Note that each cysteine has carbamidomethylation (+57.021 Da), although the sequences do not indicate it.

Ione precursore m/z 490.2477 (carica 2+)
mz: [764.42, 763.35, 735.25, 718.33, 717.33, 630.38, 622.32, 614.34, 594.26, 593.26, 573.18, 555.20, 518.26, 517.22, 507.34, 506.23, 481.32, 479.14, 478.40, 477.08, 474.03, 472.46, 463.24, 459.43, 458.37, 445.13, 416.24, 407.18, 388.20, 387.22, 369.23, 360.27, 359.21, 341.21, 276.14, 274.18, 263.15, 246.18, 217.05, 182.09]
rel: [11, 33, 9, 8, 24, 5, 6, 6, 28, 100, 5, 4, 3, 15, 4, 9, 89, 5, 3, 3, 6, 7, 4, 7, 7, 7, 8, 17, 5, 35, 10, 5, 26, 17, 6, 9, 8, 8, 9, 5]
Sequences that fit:
* TDGISVMTR: 99%
Bond coverage: 6 of 8; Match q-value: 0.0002; Species: Magallana gigas; Measured neutral mass: 978.481 Da; Stretches of unproven order: T1-D2, T8-R9
Peak identities:
mz,ion
217.05,b2
246.18,a3
274.18,b3
276.14,y2
369.23,b4-18
387.22,b4
388.20,b4 13C
407.18,y3
481.32,precursor-18^2
506.23,y4
507.34,y4 13C
555.20,b6-18
573.18,b6
593.26,y5
594.26,y5 13C
763.35,y7
764.42,y7 13C

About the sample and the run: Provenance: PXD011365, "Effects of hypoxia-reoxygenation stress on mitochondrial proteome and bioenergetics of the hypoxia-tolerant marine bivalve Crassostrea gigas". The sample analysed here came from Magallana gigas. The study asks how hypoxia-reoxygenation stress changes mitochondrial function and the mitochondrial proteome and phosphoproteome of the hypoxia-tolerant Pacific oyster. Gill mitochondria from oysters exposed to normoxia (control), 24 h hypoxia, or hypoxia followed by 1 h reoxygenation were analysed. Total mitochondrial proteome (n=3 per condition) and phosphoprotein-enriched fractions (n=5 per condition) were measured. Sample details: material: gill mitochondria; extract: phosphoprotein-enriched mitochondrial proteins. Proteins were subjected to digestion with trypsin. Fragment masses are of low resolution, good to about 0.5 m/z.